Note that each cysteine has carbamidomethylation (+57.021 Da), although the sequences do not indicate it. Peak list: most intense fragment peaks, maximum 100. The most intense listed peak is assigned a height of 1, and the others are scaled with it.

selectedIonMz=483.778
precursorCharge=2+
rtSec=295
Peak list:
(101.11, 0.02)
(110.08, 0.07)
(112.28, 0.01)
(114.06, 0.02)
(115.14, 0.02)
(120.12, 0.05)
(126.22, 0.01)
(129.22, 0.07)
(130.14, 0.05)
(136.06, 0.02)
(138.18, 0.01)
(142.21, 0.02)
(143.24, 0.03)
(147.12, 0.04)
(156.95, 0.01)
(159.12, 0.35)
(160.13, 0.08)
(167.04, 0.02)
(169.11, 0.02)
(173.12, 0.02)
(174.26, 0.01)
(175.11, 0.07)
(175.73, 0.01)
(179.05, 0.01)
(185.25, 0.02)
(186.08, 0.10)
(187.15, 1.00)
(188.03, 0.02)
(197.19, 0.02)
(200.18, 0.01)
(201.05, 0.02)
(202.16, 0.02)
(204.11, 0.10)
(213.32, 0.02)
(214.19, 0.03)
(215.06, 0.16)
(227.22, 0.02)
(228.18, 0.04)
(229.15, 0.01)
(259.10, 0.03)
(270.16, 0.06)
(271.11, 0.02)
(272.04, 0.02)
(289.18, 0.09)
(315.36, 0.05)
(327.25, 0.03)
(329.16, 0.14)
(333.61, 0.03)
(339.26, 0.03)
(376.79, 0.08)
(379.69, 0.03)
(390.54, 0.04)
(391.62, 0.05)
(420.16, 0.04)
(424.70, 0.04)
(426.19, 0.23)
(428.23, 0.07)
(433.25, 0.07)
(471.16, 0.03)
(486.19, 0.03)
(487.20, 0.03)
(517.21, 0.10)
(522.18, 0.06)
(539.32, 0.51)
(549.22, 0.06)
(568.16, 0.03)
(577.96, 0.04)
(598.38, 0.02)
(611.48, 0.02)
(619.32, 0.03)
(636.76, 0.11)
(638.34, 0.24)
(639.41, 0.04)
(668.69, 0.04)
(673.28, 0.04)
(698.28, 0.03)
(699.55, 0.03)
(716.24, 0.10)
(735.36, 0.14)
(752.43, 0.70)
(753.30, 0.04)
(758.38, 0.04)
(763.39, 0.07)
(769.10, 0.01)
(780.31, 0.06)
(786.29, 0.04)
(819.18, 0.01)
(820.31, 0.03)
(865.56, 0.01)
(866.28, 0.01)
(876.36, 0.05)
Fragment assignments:
175.11  y1 +R
289.18  y2 +N
426.19  y3 +H
539.32  y4 +L
638.34  y5 +V
752.43  y6 +N
215.06  b2 +TL
329.16  b3 +N
428.23  b4 +V
735.36  y6-NH3
187.15  a2
110.08  Imm-H
639.41  y5 M+1
753.30  y6 M+1
First choice: TLNVLHNR
Match confidence: 99%
Also possible: none close
Calculated monoisotopic mass: 965.5407 Da
Share of listed intensity explained: 53%
Backbone bonds with an ion: 6 of 7
Stretches of unproven order: T1-L2

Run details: Digestion enzyme: trypsin. Acquisition instrument: Orbitrap Fusion Lumos. Expect fragment mass errors of up to 0.5 m/z.